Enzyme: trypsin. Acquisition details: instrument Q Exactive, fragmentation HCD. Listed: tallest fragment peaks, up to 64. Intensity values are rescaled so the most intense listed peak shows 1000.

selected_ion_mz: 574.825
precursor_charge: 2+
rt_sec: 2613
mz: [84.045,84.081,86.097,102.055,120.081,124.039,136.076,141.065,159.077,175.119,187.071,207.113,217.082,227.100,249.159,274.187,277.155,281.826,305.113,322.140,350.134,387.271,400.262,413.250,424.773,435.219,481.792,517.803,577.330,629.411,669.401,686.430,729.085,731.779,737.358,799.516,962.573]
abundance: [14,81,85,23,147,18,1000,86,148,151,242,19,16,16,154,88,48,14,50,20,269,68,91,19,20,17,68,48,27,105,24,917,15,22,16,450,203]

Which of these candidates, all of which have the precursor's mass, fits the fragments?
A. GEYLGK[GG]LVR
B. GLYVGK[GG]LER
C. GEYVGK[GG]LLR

Answer: A
Matches among the b and y ions: 11 for A, 1 for B and 7 for C.

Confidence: very high, 99%
Identified fragments: 84.05: imm(E-H2O) | 86.10: imm(L/I) | 102.06: imm(E) | 136.08: imm(Y) | 159.08: a2 | 175.12: y1 | 187.07: b2 | 249.16: YL-CO internal | 274.19: y2 | 277.16: YL internal | 322.14: a3 | 350.13: b3 | 387.27: y3 | 400.26: y6^2 | 413.25: LGK[GG] internal | 481.79: y7^2 | 629.41: y4 | 669.40: y5-NH3 | 686.43: y5 | 799.52: y6 | 962.57: y7